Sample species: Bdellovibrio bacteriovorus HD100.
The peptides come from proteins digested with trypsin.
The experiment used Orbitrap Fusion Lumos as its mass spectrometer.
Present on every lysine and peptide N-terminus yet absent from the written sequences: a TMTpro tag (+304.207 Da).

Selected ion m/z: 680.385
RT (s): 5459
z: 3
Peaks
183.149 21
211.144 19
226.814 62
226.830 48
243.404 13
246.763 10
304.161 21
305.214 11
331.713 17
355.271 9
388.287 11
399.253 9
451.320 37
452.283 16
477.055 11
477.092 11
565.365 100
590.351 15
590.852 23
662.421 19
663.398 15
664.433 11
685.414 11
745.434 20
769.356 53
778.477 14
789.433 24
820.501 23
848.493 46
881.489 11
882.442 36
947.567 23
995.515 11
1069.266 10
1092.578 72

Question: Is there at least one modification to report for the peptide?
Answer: No modifications to list.

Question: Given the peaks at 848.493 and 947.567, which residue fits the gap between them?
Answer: The gap is 99.074, which matches valine (V), residue mass 99.068.

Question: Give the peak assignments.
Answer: 304.161 = y2 +ER | 769.356 = y7 | 882.442 = y8 +I | 995.515 = y9 +L | 1092.578 = y10 +P | 452.283 = b1 +F | 565.365 = b2 +L | 662.421 = b3 +P | 848.493 = b4 +W | 947.567 = b5 +V | 820.501 = a4 | 183.149 = int LP-CO | 211.144 = int LP | 305.214 = tag ion

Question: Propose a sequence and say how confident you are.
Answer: FLPWVPLIGGVHDER
P(correct): 99%